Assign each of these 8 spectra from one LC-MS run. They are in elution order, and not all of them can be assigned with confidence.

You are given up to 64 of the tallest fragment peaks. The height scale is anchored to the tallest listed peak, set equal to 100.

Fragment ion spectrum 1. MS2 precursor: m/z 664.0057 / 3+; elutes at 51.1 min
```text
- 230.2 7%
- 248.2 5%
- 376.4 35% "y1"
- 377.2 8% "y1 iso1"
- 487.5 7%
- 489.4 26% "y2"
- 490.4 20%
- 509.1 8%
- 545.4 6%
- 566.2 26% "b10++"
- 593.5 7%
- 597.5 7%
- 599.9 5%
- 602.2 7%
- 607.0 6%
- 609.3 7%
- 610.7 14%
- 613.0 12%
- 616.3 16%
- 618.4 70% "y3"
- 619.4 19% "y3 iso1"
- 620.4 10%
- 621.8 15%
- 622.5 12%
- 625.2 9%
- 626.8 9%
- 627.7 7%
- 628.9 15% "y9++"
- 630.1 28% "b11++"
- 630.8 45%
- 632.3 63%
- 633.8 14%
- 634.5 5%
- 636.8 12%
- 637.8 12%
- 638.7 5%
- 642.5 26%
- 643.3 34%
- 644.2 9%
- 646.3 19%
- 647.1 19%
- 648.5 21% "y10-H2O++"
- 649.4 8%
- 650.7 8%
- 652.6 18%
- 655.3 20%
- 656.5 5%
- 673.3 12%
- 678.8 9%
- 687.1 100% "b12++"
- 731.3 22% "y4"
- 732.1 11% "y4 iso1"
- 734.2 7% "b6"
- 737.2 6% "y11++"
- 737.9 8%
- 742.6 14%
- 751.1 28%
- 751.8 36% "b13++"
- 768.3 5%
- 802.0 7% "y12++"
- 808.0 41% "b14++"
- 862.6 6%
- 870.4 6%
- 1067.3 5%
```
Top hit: LHHEC[+57.0215]GPGQNEIELK[+229.1629] - near certain
Share of listed intensity explained: 44%

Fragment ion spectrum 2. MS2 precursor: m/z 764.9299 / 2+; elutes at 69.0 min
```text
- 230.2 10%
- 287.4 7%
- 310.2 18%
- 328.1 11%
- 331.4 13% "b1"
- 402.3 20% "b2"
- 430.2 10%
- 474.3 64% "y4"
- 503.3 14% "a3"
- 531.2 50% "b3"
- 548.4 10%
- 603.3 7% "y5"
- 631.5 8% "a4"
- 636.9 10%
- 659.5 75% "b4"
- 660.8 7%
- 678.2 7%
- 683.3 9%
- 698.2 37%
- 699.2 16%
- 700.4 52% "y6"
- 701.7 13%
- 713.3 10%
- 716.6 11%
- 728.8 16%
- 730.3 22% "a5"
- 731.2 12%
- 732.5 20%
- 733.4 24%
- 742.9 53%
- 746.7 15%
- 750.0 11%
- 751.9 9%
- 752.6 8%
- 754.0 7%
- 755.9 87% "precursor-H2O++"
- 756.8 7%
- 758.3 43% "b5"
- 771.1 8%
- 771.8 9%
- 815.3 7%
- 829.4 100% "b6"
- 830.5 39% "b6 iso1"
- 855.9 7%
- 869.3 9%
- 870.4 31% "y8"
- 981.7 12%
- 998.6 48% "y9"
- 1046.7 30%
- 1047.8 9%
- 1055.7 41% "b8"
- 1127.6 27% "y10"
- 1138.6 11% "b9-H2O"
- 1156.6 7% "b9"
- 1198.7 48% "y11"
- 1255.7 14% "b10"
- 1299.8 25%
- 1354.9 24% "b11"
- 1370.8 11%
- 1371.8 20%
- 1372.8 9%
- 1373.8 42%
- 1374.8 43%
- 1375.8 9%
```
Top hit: [+229.1629]-TAEQVAPQ[+0.9840]TVVR - near certain
Share of listed intensity explained: 58%

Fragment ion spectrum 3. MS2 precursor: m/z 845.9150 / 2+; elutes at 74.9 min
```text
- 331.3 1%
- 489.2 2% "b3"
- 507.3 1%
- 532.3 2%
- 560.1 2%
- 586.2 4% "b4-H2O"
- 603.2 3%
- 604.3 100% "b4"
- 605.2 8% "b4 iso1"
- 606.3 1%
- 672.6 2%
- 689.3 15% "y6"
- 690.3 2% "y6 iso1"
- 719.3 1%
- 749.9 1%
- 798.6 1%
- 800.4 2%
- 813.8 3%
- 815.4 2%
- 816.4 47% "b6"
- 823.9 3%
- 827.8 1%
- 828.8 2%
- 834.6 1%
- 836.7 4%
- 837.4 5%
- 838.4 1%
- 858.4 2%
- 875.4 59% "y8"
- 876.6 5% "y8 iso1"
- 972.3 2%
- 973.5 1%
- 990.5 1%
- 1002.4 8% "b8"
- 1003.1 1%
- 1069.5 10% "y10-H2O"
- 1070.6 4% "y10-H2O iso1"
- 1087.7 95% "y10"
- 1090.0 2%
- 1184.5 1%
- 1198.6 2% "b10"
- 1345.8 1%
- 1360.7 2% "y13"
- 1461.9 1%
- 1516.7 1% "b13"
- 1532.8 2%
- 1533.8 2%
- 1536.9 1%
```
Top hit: [+229.1629]-TGTDPN[+0.9840]GEPVFGNR - near certain
Share of listed intensity explained: 86%

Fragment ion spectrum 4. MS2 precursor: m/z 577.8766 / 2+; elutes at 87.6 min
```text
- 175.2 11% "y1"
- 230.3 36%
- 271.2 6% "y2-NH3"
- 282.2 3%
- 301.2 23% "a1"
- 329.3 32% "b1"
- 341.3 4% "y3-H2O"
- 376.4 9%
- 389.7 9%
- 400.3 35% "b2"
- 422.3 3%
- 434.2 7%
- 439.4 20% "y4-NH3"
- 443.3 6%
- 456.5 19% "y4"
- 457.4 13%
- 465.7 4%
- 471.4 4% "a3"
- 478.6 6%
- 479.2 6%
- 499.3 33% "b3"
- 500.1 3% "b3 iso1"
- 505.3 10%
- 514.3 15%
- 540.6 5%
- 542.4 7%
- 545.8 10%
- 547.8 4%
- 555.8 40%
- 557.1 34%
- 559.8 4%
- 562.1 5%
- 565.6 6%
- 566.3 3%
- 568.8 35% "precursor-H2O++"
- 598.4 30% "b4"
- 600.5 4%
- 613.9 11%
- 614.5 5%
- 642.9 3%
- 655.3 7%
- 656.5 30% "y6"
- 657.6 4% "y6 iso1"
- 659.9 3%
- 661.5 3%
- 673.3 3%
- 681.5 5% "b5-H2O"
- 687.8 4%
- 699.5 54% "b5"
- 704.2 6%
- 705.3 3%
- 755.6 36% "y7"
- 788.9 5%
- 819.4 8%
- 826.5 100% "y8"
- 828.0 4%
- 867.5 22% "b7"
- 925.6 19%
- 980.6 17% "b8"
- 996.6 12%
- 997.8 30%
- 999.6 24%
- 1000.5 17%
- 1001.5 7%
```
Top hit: [+229.1629]-VAVVTPALR - near certain
Share of listed intensity explained: 55% | Cleavage: one end was not made by the enzyme

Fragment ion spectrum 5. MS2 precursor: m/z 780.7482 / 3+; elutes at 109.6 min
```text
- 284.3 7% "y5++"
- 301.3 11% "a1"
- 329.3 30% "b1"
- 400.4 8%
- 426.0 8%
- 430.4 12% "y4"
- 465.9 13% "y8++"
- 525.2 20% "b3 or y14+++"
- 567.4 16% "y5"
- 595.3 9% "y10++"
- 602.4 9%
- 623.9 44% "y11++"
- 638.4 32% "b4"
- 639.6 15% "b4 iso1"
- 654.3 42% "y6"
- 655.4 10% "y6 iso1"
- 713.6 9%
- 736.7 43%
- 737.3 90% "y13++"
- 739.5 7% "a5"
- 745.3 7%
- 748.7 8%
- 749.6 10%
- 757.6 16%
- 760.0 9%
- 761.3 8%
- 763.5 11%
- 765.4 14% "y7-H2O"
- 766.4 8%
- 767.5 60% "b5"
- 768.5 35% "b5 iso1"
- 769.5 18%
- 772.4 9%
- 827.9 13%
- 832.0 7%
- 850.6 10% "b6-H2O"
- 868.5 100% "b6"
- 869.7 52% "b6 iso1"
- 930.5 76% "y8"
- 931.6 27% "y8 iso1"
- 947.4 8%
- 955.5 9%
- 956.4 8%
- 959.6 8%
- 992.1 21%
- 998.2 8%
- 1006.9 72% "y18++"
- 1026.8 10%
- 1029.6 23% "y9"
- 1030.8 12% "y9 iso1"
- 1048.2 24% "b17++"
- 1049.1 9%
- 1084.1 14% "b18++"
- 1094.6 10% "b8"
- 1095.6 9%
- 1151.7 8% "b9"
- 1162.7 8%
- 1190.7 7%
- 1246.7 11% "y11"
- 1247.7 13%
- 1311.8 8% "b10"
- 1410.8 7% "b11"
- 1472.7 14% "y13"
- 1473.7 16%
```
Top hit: [+229.1629]-VPVLETPQ[+0.9840]GC[+57.0215]VFESHAIAR - near certain
Share of listed intensity explained: 74%

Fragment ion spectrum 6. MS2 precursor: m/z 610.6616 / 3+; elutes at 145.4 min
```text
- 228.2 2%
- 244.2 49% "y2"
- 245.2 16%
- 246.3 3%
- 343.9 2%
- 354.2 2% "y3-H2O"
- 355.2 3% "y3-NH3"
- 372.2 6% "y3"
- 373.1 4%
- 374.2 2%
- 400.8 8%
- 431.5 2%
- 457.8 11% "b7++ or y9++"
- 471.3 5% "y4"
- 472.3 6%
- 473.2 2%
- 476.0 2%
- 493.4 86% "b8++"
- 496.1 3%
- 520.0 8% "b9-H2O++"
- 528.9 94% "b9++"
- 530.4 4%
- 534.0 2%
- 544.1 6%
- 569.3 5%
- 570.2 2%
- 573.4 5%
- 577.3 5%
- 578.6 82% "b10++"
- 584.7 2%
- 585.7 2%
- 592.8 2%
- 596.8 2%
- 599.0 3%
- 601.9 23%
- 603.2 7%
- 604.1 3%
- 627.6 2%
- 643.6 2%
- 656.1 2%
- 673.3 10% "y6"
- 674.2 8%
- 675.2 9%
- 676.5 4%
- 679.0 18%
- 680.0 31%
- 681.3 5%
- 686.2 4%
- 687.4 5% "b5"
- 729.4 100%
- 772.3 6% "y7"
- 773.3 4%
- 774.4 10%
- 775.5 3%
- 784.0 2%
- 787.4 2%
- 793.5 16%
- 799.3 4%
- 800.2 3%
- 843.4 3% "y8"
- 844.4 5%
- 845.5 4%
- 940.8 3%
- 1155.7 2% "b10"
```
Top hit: [+229.1629]-N[+0.9840]AEAALNAAVAMVQPQ selected as M+2 - toss-up or [+229.1629]-NAEAALN[+0.9840]AAVAMVQPQ selected as M+2 - long shot

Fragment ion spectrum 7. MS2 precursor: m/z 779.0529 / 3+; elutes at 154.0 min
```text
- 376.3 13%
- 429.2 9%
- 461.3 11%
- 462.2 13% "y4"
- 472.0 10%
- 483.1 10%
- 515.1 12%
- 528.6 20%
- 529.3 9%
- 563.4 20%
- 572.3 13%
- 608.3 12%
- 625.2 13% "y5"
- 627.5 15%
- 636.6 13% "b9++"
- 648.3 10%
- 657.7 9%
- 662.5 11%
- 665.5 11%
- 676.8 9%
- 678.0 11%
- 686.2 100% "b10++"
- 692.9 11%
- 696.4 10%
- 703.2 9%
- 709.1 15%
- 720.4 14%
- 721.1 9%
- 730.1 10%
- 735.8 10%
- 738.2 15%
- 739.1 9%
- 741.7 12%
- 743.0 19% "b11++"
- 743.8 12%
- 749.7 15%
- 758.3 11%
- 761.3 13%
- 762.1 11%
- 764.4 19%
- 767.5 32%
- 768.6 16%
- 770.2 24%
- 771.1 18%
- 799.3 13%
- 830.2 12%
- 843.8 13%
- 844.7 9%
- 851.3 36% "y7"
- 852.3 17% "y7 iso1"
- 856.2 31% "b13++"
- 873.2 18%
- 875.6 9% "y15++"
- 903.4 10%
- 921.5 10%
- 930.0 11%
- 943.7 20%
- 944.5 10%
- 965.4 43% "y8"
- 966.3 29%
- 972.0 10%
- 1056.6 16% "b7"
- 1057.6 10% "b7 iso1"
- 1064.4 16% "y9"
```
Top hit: [+229.1629]-AVWDELLSQVNPEYGDDR - near certain
Share of listed intensity explained: 33% | Cleavage: one end was not made by the enzyme

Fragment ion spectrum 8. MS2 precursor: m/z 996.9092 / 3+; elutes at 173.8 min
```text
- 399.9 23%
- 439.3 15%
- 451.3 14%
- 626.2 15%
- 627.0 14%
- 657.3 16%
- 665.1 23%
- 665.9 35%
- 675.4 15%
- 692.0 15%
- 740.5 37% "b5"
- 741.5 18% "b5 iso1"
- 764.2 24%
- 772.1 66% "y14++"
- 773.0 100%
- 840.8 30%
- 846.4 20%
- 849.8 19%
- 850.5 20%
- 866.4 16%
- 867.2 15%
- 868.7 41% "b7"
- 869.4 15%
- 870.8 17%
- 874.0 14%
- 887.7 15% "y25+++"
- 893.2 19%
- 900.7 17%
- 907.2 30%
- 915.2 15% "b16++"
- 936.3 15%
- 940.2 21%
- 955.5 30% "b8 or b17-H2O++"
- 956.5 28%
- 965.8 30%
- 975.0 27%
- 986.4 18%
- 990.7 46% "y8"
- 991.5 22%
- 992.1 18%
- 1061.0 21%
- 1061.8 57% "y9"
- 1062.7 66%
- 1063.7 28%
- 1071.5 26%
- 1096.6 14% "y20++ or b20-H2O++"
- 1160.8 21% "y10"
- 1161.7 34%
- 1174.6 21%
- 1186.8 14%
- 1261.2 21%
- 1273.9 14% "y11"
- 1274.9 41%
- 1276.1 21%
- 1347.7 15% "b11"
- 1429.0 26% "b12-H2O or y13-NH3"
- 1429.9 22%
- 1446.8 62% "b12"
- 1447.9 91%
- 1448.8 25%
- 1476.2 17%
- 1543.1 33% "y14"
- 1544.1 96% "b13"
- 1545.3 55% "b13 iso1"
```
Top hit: [+229.1629]-VLALNGASDW[+3.9949]SVPTALVAPLHELLLR - very likely
Share of listed intensity explained: 36%

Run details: The specimen is from Paratrimastix pyriformis. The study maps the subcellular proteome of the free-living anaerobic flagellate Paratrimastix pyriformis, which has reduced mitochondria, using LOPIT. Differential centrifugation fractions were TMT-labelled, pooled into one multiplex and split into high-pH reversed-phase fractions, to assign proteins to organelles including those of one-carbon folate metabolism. Sample details: material: cells; tmt channels: differential centrifugation subcellular fractions (LOPIT). Enzyme: trypsin. Instrument: Orbitrap Fusion; fragmentation: CID. Fragments were measured at unit resolution, so match them within 0.5 m/z.